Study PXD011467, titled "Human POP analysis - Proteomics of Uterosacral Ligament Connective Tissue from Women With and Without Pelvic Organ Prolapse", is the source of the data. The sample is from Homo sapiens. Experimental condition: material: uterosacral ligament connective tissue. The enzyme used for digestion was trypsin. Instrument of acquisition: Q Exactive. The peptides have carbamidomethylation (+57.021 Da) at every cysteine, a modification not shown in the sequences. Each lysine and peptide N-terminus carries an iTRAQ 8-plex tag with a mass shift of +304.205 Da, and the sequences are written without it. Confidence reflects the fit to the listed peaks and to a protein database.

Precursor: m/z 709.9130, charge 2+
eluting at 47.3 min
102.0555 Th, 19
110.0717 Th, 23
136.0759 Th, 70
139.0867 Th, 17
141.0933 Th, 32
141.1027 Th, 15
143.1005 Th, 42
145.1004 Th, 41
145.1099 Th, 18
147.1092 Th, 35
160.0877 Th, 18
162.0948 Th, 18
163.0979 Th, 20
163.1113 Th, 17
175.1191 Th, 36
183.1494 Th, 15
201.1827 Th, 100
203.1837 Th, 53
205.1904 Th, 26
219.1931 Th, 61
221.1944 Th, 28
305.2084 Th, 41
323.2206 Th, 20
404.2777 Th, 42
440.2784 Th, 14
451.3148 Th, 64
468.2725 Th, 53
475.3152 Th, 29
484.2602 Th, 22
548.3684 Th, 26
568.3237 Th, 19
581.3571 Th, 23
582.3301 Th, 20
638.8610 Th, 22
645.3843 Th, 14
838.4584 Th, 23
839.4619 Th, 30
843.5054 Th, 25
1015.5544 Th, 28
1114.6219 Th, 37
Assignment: VGDTLNLNLR
Confidence in the match: good
Other possibilities: none found
Mass error: -5.7 ppm
Backbone bonds with an ion: 3 of 9
Observed mass: 1417.811 Da
Order not fixed by the main ion series: G2-D3, T4-L9
Annotated peaks: 175.1191 y1 +R | 843.5054 y7 | 1015.5544 y9 +GD | 404.2777 b1 +V | 1114.6219 b8-17